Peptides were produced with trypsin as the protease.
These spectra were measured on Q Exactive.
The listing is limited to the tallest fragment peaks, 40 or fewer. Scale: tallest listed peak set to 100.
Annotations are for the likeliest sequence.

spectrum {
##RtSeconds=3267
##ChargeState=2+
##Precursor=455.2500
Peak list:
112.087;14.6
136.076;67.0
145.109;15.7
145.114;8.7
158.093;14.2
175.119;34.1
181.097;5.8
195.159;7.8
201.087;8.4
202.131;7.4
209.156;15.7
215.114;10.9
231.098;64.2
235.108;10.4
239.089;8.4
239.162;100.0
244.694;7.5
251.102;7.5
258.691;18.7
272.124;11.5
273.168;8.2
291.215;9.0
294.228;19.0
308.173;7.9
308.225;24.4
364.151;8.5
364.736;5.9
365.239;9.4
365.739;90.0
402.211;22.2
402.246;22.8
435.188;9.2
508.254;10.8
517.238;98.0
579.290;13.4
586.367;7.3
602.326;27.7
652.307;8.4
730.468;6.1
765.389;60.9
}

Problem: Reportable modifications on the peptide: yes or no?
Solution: Yes, this peptide carries an iTRAQ 4-plex tag on the N-terminus.

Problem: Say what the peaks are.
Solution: {"y1": 175.119, "y4": 402.246, "y6": 602.326, "b1": 308.173, "b3": 508.254, "b4": 579.290, "y1-17": 158.093, "y2-17": 215.114, "AEA internal": 272.124, "immonium R-17": 112.087, "immonium Y": 136.076, "tag ion": 145.109}

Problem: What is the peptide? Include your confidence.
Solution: (itraq4)-YAEAVGR (almost certain, 99%)

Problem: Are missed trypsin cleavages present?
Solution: Zero missed sites.

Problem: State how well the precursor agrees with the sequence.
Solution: The theoretical m/z is 455.2492, which gives an error of +1.8 ppm.